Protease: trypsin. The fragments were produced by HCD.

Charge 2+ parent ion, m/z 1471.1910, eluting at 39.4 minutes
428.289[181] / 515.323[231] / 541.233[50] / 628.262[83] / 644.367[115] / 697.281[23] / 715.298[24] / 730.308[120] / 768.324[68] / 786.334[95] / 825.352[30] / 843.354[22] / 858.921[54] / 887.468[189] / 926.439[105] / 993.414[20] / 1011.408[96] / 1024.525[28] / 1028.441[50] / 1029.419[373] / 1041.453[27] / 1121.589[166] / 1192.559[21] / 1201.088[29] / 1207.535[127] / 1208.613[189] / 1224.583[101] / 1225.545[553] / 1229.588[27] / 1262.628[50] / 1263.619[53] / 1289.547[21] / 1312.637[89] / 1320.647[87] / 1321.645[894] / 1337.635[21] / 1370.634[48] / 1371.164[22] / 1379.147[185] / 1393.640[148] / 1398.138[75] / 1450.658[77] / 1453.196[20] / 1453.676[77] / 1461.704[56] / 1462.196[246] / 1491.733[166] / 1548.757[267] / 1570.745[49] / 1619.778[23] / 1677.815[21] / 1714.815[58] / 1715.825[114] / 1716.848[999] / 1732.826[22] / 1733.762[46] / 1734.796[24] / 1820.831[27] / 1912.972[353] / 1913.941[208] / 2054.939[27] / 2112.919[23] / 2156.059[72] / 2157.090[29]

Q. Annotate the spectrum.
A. 428.289 [y4], 515.323 [y5 +S], 644.367 [y6 +E], 887.468 [y8 +GW], 1024.525 [y9 +H], 1121.589 [y10 +P], 1208.613 [y11 +S], 1491.733 [y14 +PGE], 1548.757 [y15 +G], 1619.778 [y16 +A], 1716.848 [y17 +P], 858.921 [y17(2+)], 1912.972 [y19 +PV], 2156.059 [y22 +GGQ[+0.9840]], 1201.088 [y25(2+) +SSA], 1229.588 [y26(2+) +G], 1321.645 [y28(2+) +PS], 1379.147 [y29(2+) +D], 541.233 [b6], 628.262 [b7 +S], 715.298 [b8 +S], 786.334 [b9 +A], 843.354 [b10 +G], 1029.419 [b12 +GQ[+0.9840]], 1225.545 [b14 +PV], 1393.640 [b16 +PA], 1450.658 [b17 +G], 1733.762 [b20 +PGE], 1820.831 [b21 +S], 2054.939 [b23 +PH], 1398.138 [b30(2+)], 1320.647 [y12-NH3], 1192.559 [y25-NH3(2+)], 1312.637 [y28-H2O(2+)], 1370.634 [y29-NH3(2+)], 697.281 [b8-H2O], 768.324 [b9-H2O], 825.352 [b10-H2O], 1011.408 [b12-H2O], 1207.535 [b14-H2O], 1462.196 [precursor-H2O(2+)]

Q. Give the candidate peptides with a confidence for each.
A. SPDPSGSSAGGQ[+0.9840]PVPAGPGESPHGWESPALK (very high)

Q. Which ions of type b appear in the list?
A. b6, b7, b8, b9, b10, b12, b14, b16, b17, b20, b21, b23 and b30.

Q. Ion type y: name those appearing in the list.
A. y4, y5, y6, y8, y9, y10, y11, y14, y15, y16, y17, y19, y22, y25, y26, y28 and y29.

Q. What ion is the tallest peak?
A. The peak at m/z 1716.848 is assigned to y17, which represents the last 17 residues (PAGPGESPHGWESPALK), charge 1+.